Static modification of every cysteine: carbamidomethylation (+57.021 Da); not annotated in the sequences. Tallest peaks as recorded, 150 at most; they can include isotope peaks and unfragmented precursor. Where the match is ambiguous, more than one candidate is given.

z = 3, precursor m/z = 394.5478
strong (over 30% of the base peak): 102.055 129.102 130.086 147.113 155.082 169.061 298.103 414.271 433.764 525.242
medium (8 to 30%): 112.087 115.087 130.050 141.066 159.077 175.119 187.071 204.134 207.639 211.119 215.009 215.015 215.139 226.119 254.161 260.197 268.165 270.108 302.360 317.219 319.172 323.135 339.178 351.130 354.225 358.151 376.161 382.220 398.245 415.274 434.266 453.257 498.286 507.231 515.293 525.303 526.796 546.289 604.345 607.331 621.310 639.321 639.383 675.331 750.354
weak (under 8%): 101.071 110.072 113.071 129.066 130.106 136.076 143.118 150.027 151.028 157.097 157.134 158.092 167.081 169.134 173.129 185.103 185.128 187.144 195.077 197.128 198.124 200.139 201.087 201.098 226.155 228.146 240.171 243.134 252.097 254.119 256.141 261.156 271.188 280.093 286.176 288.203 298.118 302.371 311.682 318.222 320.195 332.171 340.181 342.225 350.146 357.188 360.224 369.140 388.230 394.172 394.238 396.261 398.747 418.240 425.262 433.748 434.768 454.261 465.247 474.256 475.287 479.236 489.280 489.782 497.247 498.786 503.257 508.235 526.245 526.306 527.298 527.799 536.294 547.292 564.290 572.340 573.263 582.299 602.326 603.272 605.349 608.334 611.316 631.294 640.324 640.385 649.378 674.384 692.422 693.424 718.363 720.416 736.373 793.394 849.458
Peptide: EGEARPQPGIK [0.99]
Modifications: none | Formula: C50H84N16O17 | Precursor error: +1.3 ppm | Backbone bonds with an ion: 9 of 10 | Precursor neutral mass: 1180.622 Da
Assignments: 147.113 = y1 +K, 260.197 = y2 +I, 317.219 = y3 +G, 414.271 = y4 +P, 207.639 = y4 2+, 639.383 = y6 +PQ, 320.195 = y6 2+, 398.245 = y7 2+ +R, 433.764 = y8 2+ +A, 498.286 = y9 2+ +E, 526.796 = y10 2+ +G, 187.071 = b2 +EG, 129.102 = y1-H2O, 130.086 = y1-NH3, 396.261 = y4-H2O, 525.303 = y5-NH3, 311.682 = y6-NH3 2+, 489.280 = y9-H2O 2+, 169.061 = b2-H2O, 298.103 = b3-H2O, 369.140 = b4-H2O, 525.242 = b5-H2O, 750.354 = b7-H2O, 102.055 = a1, 159.077 = a2, 155.082 = internal-PG, 198.124 = internal-PQ-CO, 201.087 = internal-EA, 226.119 = internal-PQ, 228.146 = internal-AR, 254.161 = internal-RP, 268.165 = internal-PGI, 339.178 = internal-EAR-H2O, 357.188 = internal-EAR, 382.220 = internal-RPQ, 453.257 = internal-ARPQ, 101.071 = imm Q, 112.087 = imm R-NH3, 130.106 = y1-H2O isotope, 318.222 = y3 isotope, 340.181 = internal-EAR-H2O isotope, 398.747 = y7 2+ isotope, 415.274 = y4 isotope, 434.266 = y8 2+ isotope, 434.768 = y8 2+ 2nd isotope, 454.261 = internal-ARPQ isotope, 489.782 = y9-H2O 2+ isotope, 498.786 = y9 2+ isotope, 526.245 = b5-H2O isotope, 526.306 = y5-NH3 isotope, 527.298 = y10 2+ isotope, 527.799 = y10 2+ 2nd isotope, 640.385 = y6 isotope

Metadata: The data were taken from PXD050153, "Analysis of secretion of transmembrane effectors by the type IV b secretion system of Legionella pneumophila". organism=Legionella pneumophila. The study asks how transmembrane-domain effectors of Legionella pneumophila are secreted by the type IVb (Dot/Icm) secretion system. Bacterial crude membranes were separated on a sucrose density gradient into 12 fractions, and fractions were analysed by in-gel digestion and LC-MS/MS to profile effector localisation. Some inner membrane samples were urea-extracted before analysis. Digestion enzyme: trypsin. Acquisition: HCD on Q Exactive.